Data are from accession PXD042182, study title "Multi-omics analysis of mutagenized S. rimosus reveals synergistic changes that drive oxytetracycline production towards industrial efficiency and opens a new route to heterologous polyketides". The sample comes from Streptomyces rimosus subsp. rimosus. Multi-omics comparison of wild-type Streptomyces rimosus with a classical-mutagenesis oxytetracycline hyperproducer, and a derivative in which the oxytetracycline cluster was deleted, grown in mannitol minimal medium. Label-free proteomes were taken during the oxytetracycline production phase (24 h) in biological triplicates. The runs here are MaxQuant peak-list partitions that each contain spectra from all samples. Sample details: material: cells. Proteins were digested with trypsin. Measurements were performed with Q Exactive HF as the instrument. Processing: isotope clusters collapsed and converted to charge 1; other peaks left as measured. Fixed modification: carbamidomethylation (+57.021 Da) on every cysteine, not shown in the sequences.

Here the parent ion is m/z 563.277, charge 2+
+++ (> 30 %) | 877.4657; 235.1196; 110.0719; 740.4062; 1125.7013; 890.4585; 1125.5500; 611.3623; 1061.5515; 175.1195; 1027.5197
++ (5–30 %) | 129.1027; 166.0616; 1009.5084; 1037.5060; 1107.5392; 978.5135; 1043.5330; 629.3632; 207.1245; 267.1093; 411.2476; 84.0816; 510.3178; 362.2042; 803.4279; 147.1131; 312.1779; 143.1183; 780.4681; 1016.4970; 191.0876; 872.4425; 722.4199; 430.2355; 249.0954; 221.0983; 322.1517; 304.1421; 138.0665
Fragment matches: {"y7": 877.4657, "imm. H": 110.0719, "y6": 740.4062, "prec": 1125.5500, "y5": 611.3623, "y1": 175.1195, "y8": 978.5135, "int(HE)": 267.1093, "y3": 411.2476, "y4": 510.3178, "y2": 312.1779, "y7-18(2+)": 430.2355, "b4-18(2+)": 249.0954, "a2": 221.0983, "b3-64": 322.1517}
Plausible peptides:
  M[+15.9949]THETVVHR, 99%
Theoretical neutral mass: 1124.5397 Da | Protein match: Maleylpyruvate isomerase family mycothiol-dependent enzyme (SRIMR7_28750, A0ABY3Z8P5) | Protein positions: 131-139 | Species: Streptomyces rimosus | Measured neutral mass: 1124.539 Da | Residues the ladder does not order: none